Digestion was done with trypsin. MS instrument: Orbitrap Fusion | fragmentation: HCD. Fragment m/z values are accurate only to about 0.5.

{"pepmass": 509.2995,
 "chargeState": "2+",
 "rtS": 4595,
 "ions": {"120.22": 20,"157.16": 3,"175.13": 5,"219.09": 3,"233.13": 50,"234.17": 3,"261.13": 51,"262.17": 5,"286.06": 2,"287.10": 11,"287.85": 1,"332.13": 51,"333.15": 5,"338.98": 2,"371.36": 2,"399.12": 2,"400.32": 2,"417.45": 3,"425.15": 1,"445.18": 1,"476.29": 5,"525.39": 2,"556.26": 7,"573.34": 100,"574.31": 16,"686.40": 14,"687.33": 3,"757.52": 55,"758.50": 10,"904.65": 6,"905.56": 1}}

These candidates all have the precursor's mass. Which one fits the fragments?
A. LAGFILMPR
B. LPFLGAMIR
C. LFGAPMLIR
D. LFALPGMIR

Answer: D

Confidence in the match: 99%
Assignments: y1 175.13, y4 476.29, y5 573.34, y5²⁺ 287.10, y6 686.40, y7 757.52, y8 904.65, b2 261.13, b3 332.13, y1-H2O 157.16, y5-NH3 556.26, a2 233.13, imm F 120.22, y5 M+1 574.31, y6 M+1 687.33, y7 M+1 758.50, y8 M+1 905.56